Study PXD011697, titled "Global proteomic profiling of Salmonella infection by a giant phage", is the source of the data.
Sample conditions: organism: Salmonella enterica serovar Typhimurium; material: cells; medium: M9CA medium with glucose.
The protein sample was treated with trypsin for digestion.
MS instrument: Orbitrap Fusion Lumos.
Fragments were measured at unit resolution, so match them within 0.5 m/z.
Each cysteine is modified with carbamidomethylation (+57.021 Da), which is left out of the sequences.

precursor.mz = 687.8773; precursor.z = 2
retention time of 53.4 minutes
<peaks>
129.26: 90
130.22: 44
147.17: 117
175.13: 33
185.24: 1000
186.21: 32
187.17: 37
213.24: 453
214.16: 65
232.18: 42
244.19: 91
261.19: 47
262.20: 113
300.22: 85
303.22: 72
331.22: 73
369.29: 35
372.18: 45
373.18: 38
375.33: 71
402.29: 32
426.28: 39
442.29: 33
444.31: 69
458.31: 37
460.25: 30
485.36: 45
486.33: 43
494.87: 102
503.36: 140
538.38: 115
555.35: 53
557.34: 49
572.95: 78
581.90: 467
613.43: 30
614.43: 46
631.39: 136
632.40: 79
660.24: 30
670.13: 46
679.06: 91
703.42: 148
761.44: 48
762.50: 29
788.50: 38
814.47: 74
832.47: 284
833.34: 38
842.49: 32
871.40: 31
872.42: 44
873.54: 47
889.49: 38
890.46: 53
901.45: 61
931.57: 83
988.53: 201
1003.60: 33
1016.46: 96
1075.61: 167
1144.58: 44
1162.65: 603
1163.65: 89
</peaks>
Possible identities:
1. LVSSGVEAEKLDK: 0.99
Elemental formula: C59H103N15O22
Calculated mass: 1373.7402 Da
Explained intensity: 78%
Precursor neutral mass: 1373.740 Da
Cleavage: one end was not made by the enzyme
Stretches of unproven order: none
Interpreted peaks: 147.17 y1 | 262.20 y2 | 375.33 y3 | 503.36 y4 | 632.40 y5 | 703.42 y6 | 832.47 y7 | 931.57 y8 | 988.53 y9 | 494.87 y9(2+) | 1075.61 y10 | 538.38 y10(2+) | 1162.65 y11 | 581.90 y11(2+) | 631.39 y12(2+) | 213.24 b2 | 300.22 b3 | 444.31 b5 | 872.42 b9 | 129.26 y1-H2O | 244.19 y2-H2O | 485.36 y4-H2O | 614.43 y5-H2O | 814.47 y7-H2O | 1144.58 y11-H2O | 369.29 b4-H2O | 426.28 b5-H2O | 185.24 a2 | 679.06 precursor-H2O(2+) | 833.34 y7 isotope | 1163.65 y11 isotope